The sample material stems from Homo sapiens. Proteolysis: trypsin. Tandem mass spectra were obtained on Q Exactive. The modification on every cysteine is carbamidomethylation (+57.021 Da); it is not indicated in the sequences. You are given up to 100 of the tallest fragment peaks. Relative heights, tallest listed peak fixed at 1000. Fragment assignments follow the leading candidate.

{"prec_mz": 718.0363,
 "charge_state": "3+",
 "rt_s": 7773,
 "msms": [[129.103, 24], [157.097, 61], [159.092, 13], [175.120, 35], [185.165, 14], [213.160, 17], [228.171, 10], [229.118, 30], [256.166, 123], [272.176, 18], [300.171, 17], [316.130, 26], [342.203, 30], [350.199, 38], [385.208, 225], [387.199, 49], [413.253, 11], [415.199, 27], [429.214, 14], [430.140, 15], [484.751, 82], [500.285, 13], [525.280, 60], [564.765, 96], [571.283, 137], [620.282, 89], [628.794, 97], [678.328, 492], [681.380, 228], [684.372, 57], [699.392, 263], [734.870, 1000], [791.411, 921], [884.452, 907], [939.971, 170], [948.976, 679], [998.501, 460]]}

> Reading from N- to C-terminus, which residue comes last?
R = arginine.

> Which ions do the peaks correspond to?
129.103 a1, 157.097 b1, 159.092 Imm-W, 175.120 y1, 185.165 internal-IV-CO, 213.160 internal-IV, 228.171 a2, 229.118 internal-VE, 256.166 b2, 272.176 internal-WI-CO, 300.171 internal-WI, 316.130 internal-EW, 350.199 y6++, 385.208 b3, 387.199 y3, 413.253 internal-WII, 415.199 internal-VEW, 429.214 internal-EWI, 430.140 internal-CGPD, 484.751 y9++, 525.280 internal-PDVGR, 564.765 y10++, 571.283 b4, 620.282 y11-NH3++, 628.794 y11++, 678.328 y12++, 681.380 y6-H2O, 684.372 b5, 699.392 y6, 734.870 y13++, 791.411 y14++, 884.452 y15++, 939.971 y16-H2O++, 948.976 y16++, 998.501 y17++

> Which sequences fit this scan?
{"(+43.01)-LVEWIIVQCGPDVGRPDR": "high"}

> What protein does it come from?
Transgelin (TAGLN, Q01995), residues 30 to 47.

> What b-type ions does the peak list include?
b1, b2, b3, b4 and b5.

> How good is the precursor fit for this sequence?
Theory gives m/z 718.0371; the error is then -1.1 ppm.